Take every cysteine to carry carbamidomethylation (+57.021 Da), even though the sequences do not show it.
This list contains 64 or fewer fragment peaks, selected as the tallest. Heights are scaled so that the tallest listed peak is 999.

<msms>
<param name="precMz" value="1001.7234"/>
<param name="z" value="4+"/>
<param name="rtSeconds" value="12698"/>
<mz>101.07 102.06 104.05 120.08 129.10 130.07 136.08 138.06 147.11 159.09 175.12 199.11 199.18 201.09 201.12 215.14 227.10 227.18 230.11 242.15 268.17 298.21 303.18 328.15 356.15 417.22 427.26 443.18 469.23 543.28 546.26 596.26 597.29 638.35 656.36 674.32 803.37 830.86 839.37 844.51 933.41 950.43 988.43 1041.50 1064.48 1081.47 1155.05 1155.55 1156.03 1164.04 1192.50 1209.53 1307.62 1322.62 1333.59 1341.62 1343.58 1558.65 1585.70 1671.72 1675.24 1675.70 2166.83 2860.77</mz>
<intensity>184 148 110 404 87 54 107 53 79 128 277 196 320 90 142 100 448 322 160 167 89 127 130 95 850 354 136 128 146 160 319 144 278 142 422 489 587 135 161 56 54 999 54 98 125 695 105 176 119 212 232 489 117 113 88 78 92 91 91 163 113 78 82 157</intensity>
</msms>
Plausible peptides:
- ILAETQPELGTWGDGKGEDELSPEEIQMFEQENQR | highly likely, 90%
Chemical formula: C171H263N45O64S
Matched intensity: 81%
Bond coverage: 15 of 34
Neutral mass: 4002.864 Da
Fragment matches:
950.43 y7
356.15 internal PEE
1081.47 y8
803.37 y6
1209.53 y9
674.32 y5
227.10 internal PE
656.36 b6
120.08 imm. F
417.22 y3
227.18 b2
199.18 a2
546.26 y4
597.29 internal PEEIQ
175.12 y1
1192.50 y9-NH3
199.11 internal PE-CO
101.07 imm. Q
1155.55 b22-NH3^2
242.15 internal IQ
839.37 y13^2
230.11 internal TQ
102.06 imm. E
469.23 internal PEEI
596.26 y9-H2O^2
201.12 internal LS
638.35 b6-H2O
427.26 b4
830.86 y13-NH3^2
303.18 y2
159.09 imm. W
443.18 internal SPEE
298.21 b3
1322.62 y10
104.05 imm. M
1155.05 b22-H2O^2
201.09 internal AE
1341.62 b25^2
933.41 y7-NH3

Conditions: Derived from Homo sapiens. Peptides were produced with trypsin as the protease. Fragment ions were generated by HCD.